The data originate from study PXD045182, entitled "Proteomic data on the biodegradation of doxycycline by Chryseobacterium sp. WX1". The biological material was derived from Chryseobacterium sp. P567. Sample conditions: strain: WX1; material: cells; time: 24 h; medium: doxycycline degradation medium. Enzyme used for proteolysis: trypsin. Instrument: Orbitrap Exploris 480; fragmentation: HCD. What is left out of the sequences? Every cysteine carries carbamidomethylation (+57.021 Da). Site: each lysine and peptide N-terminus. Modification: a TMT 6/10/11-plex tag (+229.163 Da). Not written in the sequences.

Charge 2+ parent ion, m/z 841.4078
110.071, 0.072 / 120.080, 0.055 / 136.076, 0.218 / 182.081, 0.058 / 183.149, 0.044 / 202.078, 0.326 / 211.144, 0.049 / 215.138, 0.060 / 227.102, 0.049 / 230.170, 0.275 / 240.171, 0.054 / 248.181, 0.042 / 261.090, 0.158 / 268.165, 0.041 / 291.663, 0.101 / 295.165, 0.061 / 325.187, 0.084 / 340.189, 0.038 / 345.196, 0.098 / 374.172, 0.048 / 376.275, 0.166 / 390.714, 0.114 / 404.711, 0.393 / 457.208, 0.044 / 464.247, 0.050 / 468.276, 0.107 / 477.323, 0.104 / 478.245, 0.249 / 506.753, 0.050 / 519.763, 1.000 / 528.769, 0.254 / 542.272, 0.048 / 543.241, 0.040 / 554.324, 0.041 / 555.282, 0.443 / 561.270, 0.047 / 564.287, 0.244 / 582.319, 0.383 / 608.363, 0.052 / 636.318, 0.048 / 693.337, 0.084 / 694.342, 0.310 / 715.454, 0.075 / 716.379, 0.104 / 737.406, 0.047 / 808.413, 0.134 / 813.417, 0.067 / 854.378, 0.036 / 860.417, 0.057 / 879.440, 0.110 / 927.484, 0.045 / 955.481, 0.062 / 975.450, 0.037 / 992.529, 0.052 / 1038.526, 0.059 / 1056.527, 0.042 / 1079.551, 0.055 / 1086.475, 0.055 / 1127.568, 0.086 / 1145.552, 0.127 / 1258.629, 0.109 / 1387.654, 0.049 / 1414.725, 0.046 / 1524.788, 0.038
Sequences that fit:
1. THNPEFTAMEIY [confident, 99%]
PTMs: only the fixed ones
Explained intensity: 54%
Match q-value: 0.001
Termini: one end was not made by the enzyme
Ion assignments: 110.07 = H immonium, 120.08 = F immonium, 136.08 = Y immonium, 182.08 = y1, 227.10 = internal PE, 230.17 = whole tag, 261.09 = internal ME, 295.17 = y2, 374.17 = internal PEF, 468.28 = b2, 478.25 = b6^2, 519.76 = b7-18^2, 528.77 = b7^2, 554.32 = a3, 555.28 = b8-18^2, 564.29 = b8^2, 582.32 = b3, 808.41 = b5, 927.48 = a6, 955.48 = b6, 1038.53 = b7-18, 1056.53 = b7, 1127.57 = b8, 1387.65 = b10